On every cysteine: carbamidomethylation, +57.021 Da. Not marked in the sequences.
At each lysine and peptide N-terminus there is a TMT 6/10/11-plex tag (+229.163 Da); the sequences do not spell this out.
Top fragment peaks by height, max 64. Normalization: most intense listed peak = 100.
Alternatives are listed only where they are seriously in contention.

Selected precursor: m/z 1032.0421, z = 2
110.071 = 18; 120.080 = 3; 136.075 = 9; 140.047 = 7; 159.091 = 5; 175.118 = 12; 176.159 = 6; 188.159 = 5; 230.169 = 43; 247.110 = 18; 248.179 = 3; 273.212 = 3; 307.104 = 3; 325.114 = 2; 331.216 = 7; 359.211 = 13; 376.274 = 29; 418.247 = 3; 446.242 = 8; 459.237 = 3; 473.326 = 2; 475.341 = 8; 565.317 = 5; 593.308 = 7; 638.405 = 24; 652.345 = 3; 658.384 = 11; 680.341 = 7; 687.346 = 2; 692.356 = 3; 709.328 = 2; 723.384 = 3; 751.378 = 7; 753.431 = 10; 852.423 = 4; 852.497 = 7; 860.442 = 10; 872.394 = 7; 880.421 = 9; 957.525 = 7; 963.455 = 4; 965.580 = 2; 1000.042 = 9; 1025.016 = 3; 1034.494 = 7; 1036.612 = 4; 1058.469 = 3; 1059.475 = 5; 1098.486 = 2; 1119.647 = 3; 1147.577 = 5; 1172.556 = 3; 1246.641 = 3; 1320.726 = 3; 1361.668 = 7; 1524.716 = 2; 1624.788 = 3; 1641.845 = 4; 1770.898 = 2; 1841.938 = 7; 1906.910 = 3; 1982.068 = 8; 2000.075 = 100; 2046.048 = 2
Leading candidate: ESFSAEM[+15.9949]ALVDYVK
Estimated probability: 99%
Mods: oxidation on M7 | Theoretical neutral mass: 2062.0698 Da | Explained intensity: 48% | Bonds covered: 13 of 13 | Protein's organism: Nematostella vectensis | Precursor neutral mass: 2062.070 Da | Stretches of unproven order: none
Assignments: y1 = 376.274 | y2 = 475.341 | y3 = 638.405 | y4 = 753.431 | y5 = 852.497 | y6 = 965.580 | y7 = 1036.612 | b1 = 359.211 | b2 = 446.242 | b3 = 593.308 | b4 = 680.341 | b5 = 751.378 | b6 = 880.421 | b8 = 1098.486 | y8-CH4SO = 1119.647 | b7-CH4SO = 963.455 | b8-CH4SO = 1034.494 | b9-CH4SO = 1147.577 | b10-CH4SO = 1246.641 | b11-CH4SO = 1361.668 | a1 = 331.216 | a2 = 418.247 | a3 = 565.317 | a4 = 652.345 | a5 = 723.384 | a6 = 852.423 | precursor-CH4SO²⁺ = 1000.042 | imm(F) = 120.080 | imm(Y) = 136.075 | tag ion = 230.169

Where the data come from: Source species: Nematostella vectensis. The sample: material: decellularized mesoglea (extracellular matrix). Protein cleavage by trypsin. These spectra were measured on Q Exactive.